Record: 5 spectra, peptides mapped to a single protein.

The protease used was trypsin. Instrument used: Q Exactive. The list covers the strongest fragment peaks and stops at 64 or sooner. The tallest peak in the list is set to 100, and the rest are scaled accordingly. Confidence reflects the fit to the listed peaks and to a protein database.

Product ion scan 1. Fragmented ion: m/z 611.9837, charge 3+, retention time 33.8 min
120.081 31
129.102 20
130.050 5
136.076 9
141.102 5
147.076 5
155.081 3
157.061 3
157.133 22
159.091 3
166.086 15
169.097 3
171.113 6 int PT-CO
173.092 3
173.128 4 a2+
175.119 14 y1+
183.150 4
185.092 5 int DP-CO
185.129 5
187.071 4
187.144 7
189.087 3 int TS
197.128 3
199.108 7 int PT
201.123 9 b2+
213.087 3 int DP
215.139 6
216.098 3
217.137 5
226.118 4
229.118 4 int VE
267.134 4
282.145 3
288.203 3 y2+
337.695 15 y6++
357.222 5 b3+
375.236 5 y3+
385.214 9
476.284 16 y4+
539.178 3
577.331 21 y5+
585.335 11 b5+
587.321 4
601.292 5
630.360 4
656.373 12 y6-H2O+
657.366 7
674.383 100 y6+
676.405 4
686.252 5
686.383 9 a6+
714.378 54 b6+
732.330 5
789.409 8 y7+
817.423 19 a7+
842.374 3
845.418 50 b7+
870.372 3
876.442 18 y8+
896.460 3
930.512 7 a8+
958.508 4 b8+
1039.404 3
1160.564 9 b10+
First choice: ISRVEEMISDPTTSIR - very strong

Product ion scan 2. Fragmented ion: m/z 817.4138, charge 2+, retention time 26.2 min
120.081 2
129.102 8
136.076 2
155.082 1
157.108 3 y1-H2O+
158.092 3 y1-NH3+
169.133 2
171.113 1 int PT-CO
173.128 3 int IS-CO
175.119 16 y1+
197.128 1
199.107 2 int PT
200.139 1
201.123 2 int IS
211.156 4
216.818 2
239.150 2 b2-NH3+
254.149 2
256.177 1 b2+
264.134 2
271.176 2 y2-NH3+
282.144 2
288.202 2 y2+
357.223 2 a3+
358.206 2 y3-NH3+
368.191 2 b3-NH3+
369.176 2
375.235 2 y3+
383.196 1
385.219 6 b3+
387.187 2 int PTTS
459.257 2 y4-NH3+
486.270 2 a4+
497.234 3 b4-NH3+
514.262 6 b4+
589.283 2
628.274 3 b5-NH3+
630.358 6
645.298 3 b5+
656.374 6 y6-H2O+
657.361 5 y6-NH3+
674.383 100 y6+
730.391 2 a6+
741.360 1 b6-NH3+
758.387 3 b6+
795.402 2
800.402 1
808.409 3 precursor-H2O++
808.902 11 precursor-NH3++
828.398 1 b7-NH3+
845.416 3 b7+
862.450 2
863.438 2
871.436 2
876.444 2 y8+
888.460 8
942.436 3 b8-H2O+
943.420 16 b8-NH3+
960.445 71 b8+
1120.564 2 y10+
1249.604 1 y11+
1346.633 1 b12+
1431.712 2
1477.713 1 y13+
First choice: RVEEMISDPTTSIR - very strong

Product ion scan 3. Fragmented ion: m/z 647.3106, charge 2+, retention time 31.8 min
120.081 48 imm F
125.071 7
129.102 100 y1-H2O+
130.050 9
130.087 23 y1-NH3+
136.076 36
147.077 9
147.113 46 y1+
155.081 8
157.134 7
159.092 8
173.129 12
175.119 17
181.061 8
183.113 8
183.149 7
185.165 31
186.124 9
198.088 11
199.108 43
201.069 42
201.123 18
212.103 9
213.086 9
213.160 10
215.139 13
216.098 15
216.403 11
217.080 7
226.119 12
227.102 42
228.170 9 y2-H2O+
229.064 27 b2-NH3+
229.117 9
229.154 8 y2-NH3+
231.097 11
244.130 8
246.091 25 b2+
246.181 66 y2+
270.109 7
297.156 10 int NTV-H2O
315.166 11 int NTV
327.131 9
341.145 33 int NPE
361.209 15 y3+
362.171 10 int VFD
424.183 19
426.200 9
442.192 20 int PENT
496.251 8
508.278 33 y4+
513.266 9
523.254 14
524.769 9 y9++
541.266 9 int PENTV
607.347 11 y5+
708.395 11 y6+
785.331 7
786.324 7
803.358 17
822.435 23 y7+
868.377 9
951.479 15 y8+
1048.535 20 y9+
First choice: MNPENTVFDVK - very strong

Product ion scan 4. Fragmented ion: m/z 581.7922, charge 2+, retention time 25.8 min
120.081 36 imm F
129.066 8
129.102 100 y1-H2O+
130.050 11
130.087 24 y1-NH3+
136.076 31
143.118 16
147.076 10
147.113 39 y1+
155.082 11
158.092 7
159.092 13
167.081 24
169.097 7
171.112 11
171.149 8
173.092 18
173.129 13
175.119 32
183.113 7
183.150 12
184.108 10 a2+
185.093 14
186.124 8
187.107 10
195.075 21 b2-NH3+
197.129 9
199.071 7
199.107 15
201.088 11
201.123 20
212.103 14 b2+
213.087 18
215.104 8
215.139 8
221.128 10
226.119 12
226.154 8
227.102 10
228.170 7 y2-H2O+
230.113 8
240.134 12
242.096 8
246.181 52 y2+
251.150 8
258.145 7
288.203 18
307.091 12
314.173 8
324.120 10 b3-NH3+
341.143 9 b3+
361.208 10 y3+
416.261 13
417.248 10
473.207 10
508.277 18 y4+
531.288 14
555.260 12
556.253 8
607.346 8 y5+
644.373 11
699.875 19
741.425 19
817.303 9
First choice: NPENTVFDVK - very strong

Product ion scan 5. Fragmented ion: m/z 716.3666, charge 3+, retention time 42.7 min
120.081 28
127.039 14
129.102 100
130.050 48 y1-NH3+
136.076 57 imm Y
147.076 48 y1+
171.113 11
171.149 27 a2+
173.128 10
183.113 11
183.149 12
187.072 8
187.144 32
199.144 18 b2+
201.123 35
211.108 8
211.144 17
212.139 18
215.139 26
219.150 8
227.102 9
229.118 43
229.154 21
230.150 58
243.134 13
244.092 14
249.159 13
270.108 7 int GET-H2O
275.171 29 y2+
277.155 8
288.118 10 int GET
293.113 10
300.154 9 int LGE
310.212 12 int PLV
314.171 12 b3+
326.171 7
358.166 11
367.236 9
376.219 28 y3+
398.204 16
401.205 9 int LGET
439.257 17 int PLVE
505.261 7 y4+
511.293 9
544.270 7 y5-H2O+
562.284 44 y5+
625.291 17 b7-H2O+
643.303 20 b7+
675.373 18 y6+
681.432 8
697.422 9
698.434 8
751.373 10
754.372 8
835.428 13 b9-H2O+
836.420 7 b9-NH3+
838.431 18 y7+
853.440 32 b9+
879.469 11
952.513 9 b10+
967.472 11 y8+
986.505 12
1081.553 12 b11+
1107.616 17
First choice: VVDQGGSPLVEVEYLGETKQ - very strong

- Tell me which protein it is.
  non-chaperonin molecular chaperone ATPase (AA0117_g8627, A0A177DPM7, Alternaria alternata).

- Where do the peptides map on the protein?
  MNPENTVFDVK (64-74), NPENTVFDVK (65-74), VVDQGGSPLVEVEYLGETKQ (97-116), ISRVEEMISDPTTSIR (551-566), RVEEMISDPTTSIR (553-566).

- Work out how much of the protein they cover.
  47 out of 614 residues (8%).